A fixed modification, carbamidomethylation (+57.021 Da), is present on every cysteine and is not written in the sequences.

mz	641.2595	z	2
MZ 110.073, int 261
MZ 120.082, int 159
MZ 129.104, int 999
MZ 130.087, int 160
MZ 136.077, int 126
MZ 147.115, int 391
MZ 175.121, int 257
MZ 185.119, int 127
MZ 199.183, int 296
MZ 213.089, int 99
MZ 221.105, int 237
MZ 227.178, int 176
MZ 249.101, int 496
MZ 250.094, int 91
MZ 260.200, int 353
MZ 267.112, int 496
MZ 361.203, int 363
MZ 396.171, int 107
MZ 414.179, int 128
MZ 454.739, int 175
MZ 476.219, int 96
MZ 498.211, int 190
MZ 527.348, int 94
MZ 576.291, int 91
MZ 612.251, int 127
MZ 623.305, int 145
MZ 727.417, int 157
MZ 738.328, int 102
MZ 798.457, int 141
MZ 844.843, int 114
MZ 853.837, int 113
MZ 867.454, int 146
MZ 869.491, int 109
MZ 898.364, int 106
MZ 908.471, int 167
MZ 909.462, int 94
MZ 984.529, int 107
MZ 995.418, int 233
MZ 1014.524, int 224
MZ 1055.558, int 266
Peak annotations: 175.121 y1+, 361.203 y2+, 623.305 y4+, 738.328 y5+, 898.364 y6+, 995.418 y7+, 498.211 y7++, 120.082 imm. F
Ranking:
#1 DGNPCDFDWR, near certain
Monoisotopic mass: 1280.4880 Da | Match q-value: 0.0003 | Organism: Homo sapiens | Specificity: one end was not made by the enzyme

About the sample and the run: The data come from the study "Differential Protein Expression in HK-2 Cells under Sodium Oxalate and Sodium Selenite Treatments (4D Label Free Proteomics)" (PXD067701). Organism of origin: Homo sapiens. Sample details: strain: HK-2; material: cells. Enzymatic digestion was performed using trypsin. Fragmentation was carried out by HCD, with Q Exactive as the instrument.